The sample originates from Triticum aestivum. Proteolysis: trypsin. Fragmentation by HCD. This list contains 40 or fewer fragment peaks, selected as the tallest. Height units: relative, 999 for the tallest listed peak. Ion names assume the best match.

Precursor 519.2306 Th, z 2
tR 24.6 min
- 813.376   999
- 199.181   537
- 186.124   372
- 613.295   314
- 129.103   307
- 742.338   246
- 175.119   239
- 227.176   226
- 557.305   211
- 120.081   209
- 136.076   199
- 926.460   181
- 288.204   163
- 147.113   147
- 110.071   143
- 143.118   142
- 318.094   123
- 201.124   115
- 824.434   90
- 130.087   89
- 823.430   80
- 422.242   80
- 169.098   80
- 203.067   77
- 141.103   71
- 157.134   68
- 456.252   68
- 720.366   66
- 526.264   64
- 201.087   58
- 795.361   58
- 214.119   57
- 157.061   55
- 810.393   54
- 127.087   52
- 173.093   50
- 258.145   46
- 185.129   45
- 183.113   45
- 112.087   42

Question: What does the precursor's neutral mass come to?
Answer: The m/z less the proton mass (1.00728), all multiplied by 2, is 1036.447 Da.

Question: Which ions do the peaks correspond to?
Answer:
175.119,y1 +R
288.204,y2 +L
557.305,y5 +PGD
720.366,y6 +Y
203.067,b2 +SD
318.094,b3 +D
112.087,Imm-R-17
136.076,Imm-Y

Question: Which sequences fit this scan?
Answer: SDDYPGDLR (0.99)

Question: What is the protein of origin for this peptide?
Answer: NAD-dependent epimerase/dehydratase domain-containing protein (LOC123043224, A0A3B6C0B9), residues 147 to 155; the same sequence is also encoded elsewhere (other genes: 4).

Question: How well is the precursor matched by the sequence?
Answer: The error is +0.5 ppm, given a calculated m/z of 519.2304.

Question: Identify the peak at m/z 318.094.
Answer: m/z 318.094 is assigned as b3, that is, the first 3 residues (SDD), charge 1+.